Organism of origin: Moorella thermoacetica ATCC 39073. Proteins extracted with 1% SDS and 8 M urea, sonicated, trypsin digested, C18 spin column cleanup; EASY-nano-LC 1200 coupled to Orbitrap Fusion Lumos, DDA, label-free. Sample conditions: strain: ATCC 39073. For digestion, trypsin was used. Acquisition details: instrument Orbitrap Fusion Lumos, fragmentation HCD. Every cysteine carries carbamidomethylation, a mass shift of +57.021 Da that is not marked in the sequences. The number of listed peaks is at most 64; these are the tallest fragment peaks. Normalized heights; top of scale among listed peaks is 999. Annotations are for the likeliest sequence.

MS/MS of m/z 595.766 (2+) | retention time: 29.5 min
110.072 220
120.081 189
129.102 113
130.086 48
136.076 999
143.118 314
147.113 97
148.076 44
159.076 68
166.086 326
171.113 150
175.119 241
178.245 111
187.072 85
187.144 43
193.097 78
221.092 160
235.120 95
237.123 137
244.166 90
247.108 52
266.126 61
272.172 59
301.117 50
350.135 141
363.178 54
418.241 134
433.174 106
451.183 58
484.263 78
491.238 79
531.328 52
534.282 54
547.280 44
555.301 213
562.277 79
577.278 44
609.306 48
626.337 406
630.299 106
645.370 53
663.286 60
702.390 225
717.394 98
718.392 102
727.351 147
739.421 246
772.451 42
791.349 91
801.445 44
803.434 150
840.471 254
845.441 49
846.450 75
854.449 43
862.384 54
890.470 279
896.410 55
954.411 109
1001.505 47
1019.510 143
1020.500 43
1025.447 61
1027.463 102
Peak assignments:
y1+ +F: 166.086
y2+ +A: 237.123
y6+: 630.299
y7+ +P: 727.351
y10+ +GEN: 1027.463
b2+ +YG: 221.092
b3+ +E: 350.135
b9+: 954.411
b10+ +A: 1025.447
y1-H2O+: 148.076
a2+: 193.097
internal-GEN: 301.117
internal-PHQ: 363.178
internal-PHQGA: 491.238
internal-PHQGAA: 562.277
immonium H: 110.072
immonium F: 120.081
immonium Y: 136.076
Rank 1: YGENPHQGAAF
Confidence: confident, 99%
Elemental formula: C53H71N15O17; Monoisotopic mass: 1189.5152 Da; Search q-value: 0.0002; Precursor neutral mass: 1189.517 Da